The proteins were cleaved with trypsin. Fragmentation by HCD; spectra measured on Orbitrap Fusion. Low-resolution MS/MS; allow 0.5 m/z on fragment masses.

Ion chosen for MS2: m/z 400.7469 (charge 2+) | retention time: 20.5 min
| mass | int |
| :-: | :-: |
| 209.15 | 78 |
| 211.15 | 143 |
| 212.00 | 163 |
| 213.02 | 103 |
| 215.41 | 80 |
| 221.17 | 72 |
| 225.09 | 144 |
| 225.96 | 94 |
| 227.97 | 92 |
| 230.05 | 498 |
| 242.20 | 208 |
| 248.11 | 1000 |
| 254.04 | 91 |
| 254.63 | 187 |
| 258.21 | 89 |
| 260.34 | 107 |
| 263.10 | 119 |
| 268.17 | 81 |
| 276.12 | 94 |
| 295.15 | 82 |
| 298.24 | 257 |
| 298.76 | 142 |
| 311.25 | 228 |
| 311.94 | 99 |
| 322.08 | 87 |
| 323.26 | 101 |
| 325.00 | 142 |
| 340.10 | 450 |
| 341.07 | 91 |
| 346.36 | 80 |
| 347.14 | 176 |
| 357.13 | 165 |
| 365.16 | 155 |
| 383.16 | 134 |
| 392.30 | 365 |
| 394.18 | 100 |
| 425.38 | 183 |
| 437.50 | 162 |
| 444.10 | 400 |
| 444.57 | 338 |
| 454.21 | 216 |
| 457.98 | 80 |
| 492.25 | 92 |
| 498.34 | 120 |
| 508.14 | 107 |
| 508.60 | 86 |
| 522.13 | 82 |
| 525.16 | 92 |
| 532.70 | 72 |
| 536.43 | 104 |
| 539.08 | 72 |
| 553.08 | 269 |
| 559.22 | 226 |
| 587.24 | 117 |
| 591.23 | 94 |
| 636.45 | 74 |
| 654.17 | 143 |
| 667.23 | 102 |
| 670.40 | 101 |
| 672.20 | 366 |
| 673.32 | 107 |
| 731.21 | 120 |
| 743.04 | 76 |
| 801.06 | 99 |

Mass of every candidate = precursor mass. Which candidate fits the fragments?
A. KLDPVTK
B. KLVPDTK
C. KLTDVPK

Choice A, KLDPVTK.

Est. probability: 0.98
Annotation: y2 (248.11) | y2-18 (230.05) | b3-17 (340.10) | y4 (444.10) | y6 (672.20) | y5 (559.22) | b4 (454.21) | b2 (242.20) | y3 (347.14) | b3 (357.13) | b2-17 (225.09) | y6 isotope (673.32) | b6-18 (636.45)